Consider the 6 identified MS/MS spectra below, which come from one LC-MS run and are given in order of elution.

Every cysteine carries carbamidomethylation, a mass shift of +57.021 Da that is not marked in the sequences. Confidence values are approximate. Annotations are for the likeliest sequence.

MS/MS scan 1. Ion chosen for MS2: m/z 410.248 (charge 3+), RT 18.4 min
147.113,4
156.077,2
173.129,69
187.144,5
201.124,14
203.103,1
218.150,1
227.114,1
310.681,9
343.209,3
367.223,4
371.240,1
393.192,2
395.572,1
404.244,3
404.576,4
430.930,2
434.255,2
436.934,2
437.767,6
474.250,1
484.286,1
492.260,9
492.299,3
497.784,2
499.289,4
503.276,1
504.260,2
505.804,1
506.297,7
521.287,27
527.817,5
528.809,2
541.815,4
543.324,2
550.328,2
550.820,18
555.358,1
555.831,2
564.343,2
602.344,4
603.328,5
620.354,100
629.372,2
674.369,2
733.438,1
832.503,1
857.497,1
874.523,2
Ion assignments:
- 147.113: y1
- 218.150: y2
- 674.369: y5
- 564.343: y9 2+
- 371.240: b3
- 555.358: b5
- 874.523: b7
- 437.767: b7 2+
- 506.297: b8 2+
- 541.815: b9 2+
- 201.124: y2-NH3
- 499.289: y8-NH3 2+
- 555.831: y9-NH3 2+
- 857.497: b7-NH3
- 497.784: b8-NH3 2+
- 187.144: a2
- 404.244: precursor-H2O 3+
- 404.576: precursor-NH3 3+
Top hit: TIRLAYRHAK, probability 0.99
Bonds covered: 6 of 9 | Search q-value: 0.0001 | Source protein: SCL-interrupting locus protein (STIL, Q15468) | Residues: 61-70 | Stretches of unproven order: I2-R3, L4-A5, Y6-R7
Probably co-isolated: SIVSRMK [z=2] - y3 434.255, y4 521.287, b5 543.324, y5 620.354, y6 733.438

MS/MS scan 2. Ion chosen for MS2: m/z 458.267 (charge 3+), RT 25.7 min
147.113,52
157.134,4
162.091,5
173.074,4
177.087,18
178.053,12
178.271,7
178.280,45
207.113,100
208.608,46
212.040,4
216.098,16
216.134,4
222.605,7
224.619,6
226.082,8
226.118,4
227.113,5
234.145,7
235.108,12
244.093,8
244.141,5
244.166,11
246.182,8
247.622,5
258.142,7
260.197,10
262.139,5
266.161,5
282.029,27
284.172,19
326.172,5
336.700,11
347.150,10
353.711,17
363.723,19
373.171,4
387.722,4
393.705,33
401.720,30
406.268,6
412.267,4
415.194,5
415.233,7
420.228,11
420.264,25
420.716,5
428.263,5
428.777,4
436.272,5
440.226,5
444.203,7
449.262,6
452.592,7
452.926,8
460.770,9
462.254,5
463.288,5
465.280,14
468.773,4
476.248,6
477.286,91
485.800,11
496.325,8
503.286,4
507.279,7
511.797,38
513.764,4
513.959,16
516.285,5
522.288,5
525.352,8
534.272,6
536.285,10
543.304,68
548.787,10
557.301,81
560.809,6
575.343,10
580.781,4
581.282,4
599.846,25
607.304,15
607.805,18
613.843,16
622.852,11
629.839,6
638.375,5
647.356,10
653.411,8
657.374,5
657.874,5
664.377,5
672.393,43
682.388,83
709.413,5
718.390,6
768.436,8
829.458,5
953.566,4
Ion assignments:
- 147.113: y1
- 260.197: y2
- 420.228: y3
- 534.272: y4
- 647.356: y5
- 718.390: y6
- 363.723: b7 2+
- 420.264: b8 2+
- 953.566: b9
- 477.286: b9 2+
- 557.301: b10 2+
- 613.843: b11 2+
- 543.304: y10-H2O 2+
- 599.846: y11-H2O 2+
- 284.172: b5-NH3 2+
- 638.375: b6-NH3
- 709.413: b7-NH3
- 468.773: b9-NH3 2+
- 548.787: b10-NH3 2+
- 452.592: precursor-NH3 3+
- 428.263: internal LRAS
- 452.926: precursor-NH3 3+ iso1
Top hit: RLRASAALNCLK, probability 0.99
Bonds covered: 6 of 11 | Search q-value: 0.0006 | Source protein: Rapamycin-insensitive companion of mTOR (RICTOR, Q6R327) | Residues: 466-477 | Stretches of unproven order: R1-A6

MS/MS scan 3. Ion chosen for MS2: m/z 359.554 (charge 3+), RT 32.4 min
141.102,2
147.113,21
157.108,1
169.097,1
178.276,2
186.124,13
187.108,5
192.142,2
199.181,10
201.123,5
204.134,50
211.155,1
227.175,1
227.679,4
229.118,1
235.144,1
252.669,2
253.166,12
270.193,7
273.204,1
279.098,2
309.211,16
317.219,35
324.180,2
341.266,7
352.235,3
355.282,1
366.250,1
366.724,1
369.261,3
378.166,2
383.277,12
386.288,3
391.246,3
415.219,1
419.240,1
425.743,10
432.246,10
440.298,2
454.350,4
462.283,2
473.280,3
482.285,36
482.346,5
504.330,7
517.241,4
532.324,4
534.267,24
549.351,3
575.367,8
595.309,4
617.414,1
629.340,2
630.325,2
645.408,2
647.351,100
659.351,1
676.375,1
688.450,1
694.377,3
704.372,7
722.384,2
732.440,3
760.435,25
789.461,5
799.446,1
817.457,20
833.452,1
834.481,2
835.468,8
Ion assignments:
- 147.113: y1
- 204.134: y2
- 317.219: y3
- 432.246: y4
- 595.309: y5
- 694.377: y6
- 425.743: y7 2+
- 482.285: y8 2+
- 227.175: b2
- 383.277: b3
- 192.142: b3 2+
- 482.346: b4
- 645.408: b5
- 760.435: b6
- 186.124: y2-H2O
- 187.108: y2-NH3
- 415.219: y4-NH3
- 833.452: y7-NH3
- 473.280: y8-H2O 2+
- 366.250: b3-NH3
- 199.181: a2
- 355.282: a3
- 454.350: a4
- 617.414: a5
- 732.440: a6
- 201.123: internal DL-CO
- 229.118: internal DL
- 270.193: internal LR
- 279.098: internal YD
- 369.261: internal LRV
- 378.166: internal VYD
- 419.240: internal RVY
- 532.324: internal LRVY
- 534.267: internal RVYD
Top hit: LLRVYDLGK, probability 0.99
Bonds covered: 8 of 8 | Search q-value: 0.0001 | Stretches of unproven order: none

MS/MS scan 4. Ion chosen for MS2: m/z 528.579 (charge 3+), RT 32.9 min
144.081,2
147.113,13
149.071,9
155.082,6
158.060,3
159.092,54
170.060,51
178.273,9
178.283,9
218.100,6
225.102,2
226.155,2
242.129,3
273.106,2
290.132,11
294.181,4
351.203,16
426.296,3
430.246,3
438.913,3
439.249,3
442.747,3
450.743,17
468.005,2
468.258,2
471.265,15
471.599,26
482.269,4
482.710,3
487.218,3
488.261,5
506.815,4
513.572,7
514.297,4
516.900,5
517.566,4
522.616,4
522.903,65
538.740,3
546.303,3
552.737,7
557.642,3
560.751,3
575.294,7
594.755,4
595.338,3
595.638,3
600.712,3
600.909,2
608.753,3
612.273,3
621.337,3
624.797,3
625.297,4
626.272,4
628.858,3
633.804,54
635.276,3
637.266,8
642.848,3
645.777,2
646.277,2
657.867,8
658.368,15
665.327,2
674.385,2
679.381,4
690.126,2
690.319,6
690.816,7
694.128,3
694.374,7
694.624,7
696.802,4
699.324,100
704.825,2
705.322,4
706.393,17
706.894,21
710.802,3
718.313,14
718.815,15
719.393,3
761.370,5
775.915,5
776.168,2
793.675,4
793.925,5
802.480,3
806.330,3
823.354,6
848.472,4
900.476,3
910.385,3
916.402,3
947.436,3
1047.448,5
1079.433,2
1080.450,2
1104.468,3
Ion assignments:
- 147.113: y1
- 294.181: y2
- 351.203: y3
- 488.261: y4
- 575.294: y5
- 761.370: y6
- 947.436: y8
- 633.804: y10 2+
- 699.324: y11 2+
- 823.354: b6
- 645.777: b10 2+
- 624.797: y10-H2O 2+
- 625.297: y10-NH3 2+
- 690.319: y11-H2O 2+
- 690.816: y11-NH3 2+
- 806.330: b6-NH3
- 1079.433: b8-NH3
- 608.753: b9-NH3 2+
- 637.266: b10-NH3 2+
- 710.802: b11-NH3 2+
- 290.132: a2
- 522.903: precursor-NH3 3+
- 159.092: W immonium
- 646.277: b10 2+ iso1
Top hit: WMYRGEWSHGFK, probability 0.99
Bonds covered: 9 of 11 | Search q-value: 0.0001 | Stretches of unproven order: Y3-R4, G5-E6

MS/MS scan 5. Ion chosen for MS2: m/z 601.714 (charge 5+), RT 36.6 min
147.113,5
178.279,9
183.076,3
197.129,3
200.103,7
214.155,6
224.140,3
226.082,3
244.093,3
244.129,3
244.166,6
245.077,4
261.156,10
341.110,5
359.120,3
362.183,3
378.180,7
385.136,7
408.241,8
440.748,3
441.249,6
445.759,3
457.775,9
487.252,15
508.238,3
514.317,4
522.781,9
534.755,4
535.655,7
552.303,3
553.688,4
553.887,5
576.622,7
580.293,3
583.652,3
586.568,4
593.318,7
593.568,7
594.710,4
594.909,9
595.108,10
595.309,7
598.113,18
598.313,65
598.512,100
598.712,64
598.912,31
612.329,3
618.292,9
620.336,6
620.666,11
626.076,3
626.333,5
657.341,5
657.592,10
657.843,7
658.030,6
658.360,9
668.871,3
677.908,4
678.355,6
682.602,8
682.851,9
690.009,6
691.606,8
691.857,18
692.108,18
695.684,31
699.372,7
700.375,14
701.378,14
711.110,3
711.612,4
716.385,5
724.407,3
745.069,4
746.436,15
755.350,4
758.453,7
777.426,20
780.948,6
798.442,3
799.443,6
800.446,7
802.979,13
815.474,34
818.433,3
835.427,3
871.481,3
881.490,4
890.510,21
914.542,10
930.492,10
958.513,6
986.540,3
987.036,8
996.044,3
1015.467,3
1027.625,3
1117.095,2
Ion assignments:
- 147.113: y1
- 261.156: y2
- 487.252: y4
- 244.129: y4 2+
- 618.292: y5
- 755.350: y6
- 378.180: y6 2+
- 1015.467: y8
- 508.238: y8 2+
- 626.333: b16 3+
- 224.140: b2-H2O
- 362.183: b3-NH3
- 930.492: b16-NH3 2+
- 986.540: b17-H2O 2+
- 987.036: b17-NH3 2+
- 1117.095: b19-NH3 2+
- 214.155: a2
- 598.113: precursor-H2O 5+
- 598.313: precursor-NH3 5+
- 598.512: precursor-NH3 5+ iso1
- 598.712: precursor-NH3 5+ iso2
- 598.912: precursor-NH3 5+ iso3
Top hit: QLHSETQRLIRESALNLPYHMPENK, probability 0.90
Bonds covered: 7 of 24 | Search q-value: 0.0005 | Source protein: Claspin (CLSPN, Q9HAW4) | Residues: 288-312 | Stretches of unproven order: Q1-N16, P18-Y19, P22-E23
Probably co-isolated: AQIHDLVLVGGSTRIPK [z=3] - b2 200.103, y2 244.166, b6 678.355, y7 758.453, b7 777.426, y8 815.474, b8 890.510, y9 914.542, y10 1027.625

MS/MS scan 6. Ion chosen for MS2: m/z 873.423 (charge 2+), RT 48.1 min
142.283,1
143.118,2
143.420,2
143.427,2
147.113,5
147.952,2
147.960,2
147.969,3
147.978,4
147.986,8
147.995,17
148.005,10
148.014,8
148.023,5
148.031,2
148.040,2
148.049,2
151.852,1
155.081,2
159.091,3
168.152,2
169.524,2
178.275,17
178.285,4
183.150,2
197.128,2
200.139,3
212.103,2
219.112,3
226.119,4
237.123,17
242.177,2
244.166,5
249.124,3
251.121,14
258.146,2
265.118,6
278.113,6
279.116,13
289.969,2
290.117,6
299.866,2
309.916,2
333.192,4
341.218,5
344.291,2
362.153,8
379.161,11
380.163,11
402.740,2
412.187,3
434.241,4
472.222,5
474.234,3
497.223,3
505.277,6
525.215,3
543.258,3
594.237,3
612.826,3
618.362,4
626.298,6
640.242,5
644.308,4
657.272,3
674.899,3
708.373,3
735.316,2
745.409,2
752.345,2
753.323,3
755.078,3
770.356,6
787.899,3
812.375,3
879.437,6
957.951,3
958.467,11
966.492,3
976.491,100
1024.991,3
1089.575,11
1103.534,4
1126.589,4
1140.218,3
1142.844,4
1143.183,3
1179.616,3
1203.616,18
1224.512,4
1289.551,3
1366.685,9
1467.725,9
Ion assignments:
- 147.113: y1
- 333.192: y2
- 434.241: y3
- 505.277: y4
- 618.362: y5
- 879.437: y7
- 976.491: y8
- 1089.575: y9
- 1203.616: y10
- 1366.685: y11
- 1467.725: y12
- 279.116: b2
- 380.163: b3
- 657.272: b5
- 770.356: b6
- 362.153: b3-H2O
- 525.215: b4-H2O
- 640.242: b5-NH3
- 752.345: b6-H2O
- 753.323: b6-NH3
- 251.121: a2
- 237.123: internal TY-CO
- 249.124: internal FT
- 265.118: internal TY
- 278.113: internal YN
- 379.161: internal TYN
- 412.187: internal FTY
- 472.222: internal IPTC
- 543.258: internal PTCLA
- 644.308: internal PTCLAT
- 159.091: W immonium
Top hit: MFTYNIPTCLATWK, probability 0.99
Bonds covered: 11 of 13 | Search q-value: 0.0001 | Stretches of unproven order: M1-F2, T8-C9

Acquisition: Organisms in this study: Homo sapiens and Mus musculus. Recorded for this sample: genotype: JMJD5 wild type. Protease: trypsin. MS2 spectra: HCD, acquired on Orbitrap Fusion Lumos.